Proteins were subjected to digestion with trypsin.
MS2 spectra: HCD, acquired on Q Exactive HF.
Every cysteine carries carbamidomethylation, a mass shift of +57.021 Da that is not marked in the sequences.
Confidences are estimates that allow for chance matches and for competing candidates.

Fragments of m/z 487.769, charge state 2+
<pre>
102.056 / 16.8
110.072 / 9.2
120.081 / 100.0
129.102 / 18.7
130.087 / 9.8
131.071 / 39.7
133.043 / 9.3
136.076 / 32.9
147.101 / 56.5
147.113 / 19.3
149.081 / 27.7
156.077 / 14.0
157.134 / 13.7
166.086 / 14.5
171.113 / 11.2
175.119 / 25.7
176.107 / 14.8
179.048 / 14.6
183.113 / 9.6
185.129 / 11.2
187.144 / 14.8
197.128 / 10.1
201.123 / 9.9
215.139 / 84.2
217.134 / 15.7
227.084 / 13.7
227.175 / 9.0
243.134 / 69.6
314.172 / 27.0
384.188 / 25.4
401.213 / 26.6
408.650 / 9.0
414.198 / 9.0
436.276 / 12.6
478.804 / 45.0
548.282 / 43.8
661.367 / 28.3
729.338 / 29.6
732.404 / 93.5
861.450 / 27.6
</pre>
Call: LEAIFPER
Posterior probability: 0.99
Mods: none
Chemical formula: C45H71N11O13
Calculated monoisotopic mass: 973.5233 Da
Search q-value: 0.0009
Observed mass: 973.523 Da
Fragment assignments:
102.056 → E immonium
120.081 → F immonium
157.134 → internal AI-CO
175.119 → y1
185.129 → internal AI
215.139 → a2
243.134 → b2
314.172 → b3
384.188 → y3-NH3
401.213 → y3
548.282 → y4
661.367 → y5
732.404 → y6
861.450 → y7